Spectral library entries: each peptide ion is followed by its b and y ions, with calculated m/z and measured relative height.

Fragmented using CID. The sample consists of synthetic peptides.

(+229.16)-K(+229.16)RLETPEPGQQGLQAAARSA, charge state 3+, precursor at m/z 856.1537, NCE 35
333.188|1.0 y3
372.268|5.0 b2(2+)
404.225|3.0 y4
428.810|3.0 b3(2+)
475.262|4.0 y5
493.332|24.0 b4(2+)
543.855|6.0 b5(2+)
546.299|9.0 y6
579.305|4.0 y12(2+)
587.428|6.0 b1
592.382|8.0 b6(2+)
627.831|16.0 y13(2+)
656.903|100.0 b7(2+)
674.358|22.0 y7
692.352|5.0 y14(2+)
705.429|3.0 b8(2+)
733.940|14.0 b9(2+)
740.879|4.0 y15(2+)
743.529|6.0 b2
787.442|8.0 y8
791.403|12.0 y16(2+)
797.969|64.0 b10(2+)
844.464|20.0 y9
861.999|5.0 b11(2+)
890.510|12.0 b12(2+)
912.466|1.0 y18(2+)
947.052|18.0 b13(2+)
972.522|14.0 y10
985.656|6.0 b4
990.516|5.0 y19(2+)
1011.081|16.0 b14(2+)
1046.599|12.0 b15(2+)
1082.118|14.0 b16(2+)
1086.703|4.0 b5
1100.581|4.0 y11
1117.636|11.0 b17(2+)
1157.602|5.0 y12
1183.756|8.0 b6
1195.687|6.0 b18(2+)
1239.203|1.0 b19(2+)
1254.655|63.0 y13
1312.799|13.0 b7
1383.698|2.0 y14
1466.873|1.0 b9
1480.750|8.0 y15
1581.798|9.0 y16
1823.925|1.0 y18

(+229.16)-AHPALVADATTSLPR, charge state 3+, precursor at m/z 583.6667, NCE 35
175.119|2.0 y1
268.163|6.0 b3(2+)
272.172|29.0 y2
301.207|2.0 b1
303.682|63.0 b4(2+)
337.695|1.0 y6(2+)
360.224|100.0 b5(2+)
385.256|24.0 y3
409.758|83.0 b6(2+)
438.266|38.0 b2
445.276|52.0 b7(2+)
472.288|30.0 y4
502.790|72.0 b8(2+)
515.780|1.0 y10(2+)
538.309|73.0 b9(2+)
572.322|40.0 y11(2+)
573.336|31.0 y5
588.832|3.0 b10(2+)
606.356|12.0 b4
639.356|11.0 b11(2+)
656.367|11.0 y13(2+)
674.383|90.0 y6
682.872|26.0 b12(2+)
719.440|9.0 b5
739.414|43.0 b13(2+)
745.420|24.0 y7
787.941|4.0 b14(2+)
818.509|6.0 b6
860.447|51.0 y8
889.546|2.0 b7
931.484|43.0 y9
1004.573|1.0 b8
1030.553|13.0 y10
1143.637|7.0 y11

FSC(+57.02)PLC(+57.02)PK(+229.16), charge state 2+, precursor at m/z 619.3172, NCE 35
376.276|6.0 y1
395.138|11.0 b3
422.252|24.0 y5(2+)
473.328|100.0 y2
492.191|1.0 b4
502.267|72.0 y6(2+)
545.783|2.0 y7(2+)
605.275|11.0 b5
633.359|21.0 y3
746.443|4.0 y4
765.306|34.0 b6
843.496|69.0 y5

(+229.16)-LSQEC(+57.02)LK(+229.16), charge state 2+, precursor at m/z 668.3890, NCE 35
343.254|36.0 b1
376.276|57.0 y1
430.286|11.0 b2
453.749|2.0 y5(2+)
489.360|43.0 y2
558.345|19.0 b3
649.390|45.0 y3
687.387|33.0 b4
778.433|25.0 y4
847.418|100.0 b5
906.492|21.0 y5
960.502|42.0 b6
993.524|97.0 y6